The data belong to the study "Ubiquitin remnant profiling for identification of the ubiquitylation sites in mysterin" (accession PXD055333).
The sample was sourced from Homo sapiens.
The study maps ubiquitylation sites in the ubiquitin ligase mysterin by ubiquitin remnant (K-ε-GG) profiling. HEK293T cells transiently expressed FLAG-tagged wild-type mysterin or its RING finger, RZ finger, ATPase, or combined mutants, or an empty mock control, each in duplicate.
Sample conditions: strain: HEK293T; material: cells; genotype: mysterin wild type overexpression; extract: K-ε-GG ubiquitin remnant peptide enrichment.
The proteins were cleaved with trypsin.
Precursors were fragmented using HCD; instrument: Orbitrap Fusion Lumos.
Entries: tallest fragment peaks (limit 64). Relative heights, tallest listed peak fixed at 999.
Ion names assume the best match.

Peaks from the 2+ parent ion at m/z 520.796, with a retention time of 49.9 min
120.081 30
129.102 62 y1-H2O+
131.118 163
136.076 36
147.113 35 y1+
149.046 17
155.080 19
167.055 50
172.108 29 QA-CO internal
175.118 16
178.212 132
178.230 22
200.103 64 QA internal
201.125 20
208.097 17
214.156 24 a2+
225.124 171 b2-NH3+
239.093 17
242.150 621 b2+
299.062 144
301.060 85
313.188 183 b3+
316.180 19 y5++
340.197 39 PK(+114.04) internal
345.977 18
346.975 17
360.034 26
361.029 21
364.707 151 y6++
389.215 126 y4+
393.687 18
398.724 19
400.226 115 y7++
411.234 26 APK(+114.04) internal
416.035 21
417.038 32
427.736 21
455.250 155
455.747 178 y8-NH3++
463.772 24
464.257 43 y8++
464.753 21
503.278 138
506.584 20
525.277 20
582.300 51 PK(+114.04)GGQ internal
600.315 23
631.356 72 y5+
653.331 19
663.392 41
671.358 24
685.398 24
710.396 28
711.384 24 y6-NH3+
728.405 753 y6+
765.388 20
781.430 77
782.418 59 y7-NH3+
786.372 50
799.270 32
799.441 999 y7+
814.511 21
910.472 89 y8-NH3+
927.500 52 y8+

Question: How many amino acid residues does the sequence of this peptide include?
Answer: Its length is 9 residues.

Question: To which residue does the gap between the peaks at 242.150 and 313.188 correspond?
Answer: Peak-to-peak difference 71.038; matches alanine (A), residue mass 71.037.

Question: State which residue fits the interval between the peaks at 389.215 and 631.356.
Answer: A residue mass of 242.138, that of lysine (K) with a diglycine remnant of ubiquitin, matches the observed gap of 242.141.

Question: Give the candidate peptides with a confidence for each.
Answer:
- IQAPK(+114.04)GGQK	99%

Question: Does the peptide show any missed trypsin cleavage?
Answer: Zero.

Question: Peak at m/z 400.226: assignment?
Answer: m/z 400.226 corresponds to y7++, i.e. the last 7 residues (APKGGQK), charge 2+.

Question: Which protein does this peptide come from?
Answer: E3 ubiquitin-protein ligase RNF213 (RNF213, Q63HN8), residues 1548 to 1556.